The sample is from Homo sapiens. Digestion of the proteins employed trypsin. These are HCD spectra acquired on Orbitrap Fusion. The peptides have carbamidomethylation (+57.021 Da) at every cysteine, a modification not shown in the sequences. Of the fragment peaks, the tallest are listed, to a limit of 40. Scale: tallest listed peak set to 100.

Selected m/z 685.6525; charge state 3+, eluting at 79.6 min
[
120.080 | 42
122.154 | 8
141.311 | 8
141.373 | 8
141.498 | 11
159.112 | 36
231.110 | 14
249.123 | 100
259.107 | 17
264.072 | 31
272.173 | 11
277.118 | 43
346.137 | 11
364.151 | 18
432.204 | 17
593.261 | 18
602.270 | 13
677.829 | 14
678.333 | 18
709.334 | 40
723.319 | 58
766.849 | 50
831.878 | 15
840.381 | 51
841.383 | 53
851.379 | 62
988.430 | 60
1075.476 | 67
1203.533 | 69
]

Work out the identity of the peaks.
120.080 -> F immonium, 249.123 -> a2, 259.107 -> b2-H2O, 272.173 -> y2, 277.118 -> b2, 346.137 -> FDT-H2O internal, 364.151 -> FDT internal, 432.204 -> y3, 593.261 -> y9-H2O(2+), 602.270 -> y9(2+), 709.334 -> y11(2+), 723.319 -> y5, 766.849 -> y12(2+), 831.878 -> y13-NH3(2+), 840.381 -> y13(2+), 851.379 -> y6, 988.430 -> y7, 1075.476 -> y8, 1203.533 -> y9

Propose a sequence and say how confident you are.
EFVFDTIQSHQYQCPR
Confidence: 99%

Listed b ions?
b2.

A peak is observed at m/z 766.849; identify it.
m/z 766.849, ion y12(2+), the last 12 residues (DTIQSHQYQCPR), charge 2+.

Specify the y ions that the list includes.
y2, y3, y5, y6, y7, y8, y9, y11, y12 and y13.

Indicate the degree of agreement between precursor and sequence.
Theoretical m/z = 685.6511, thus error = +2.0 ppm.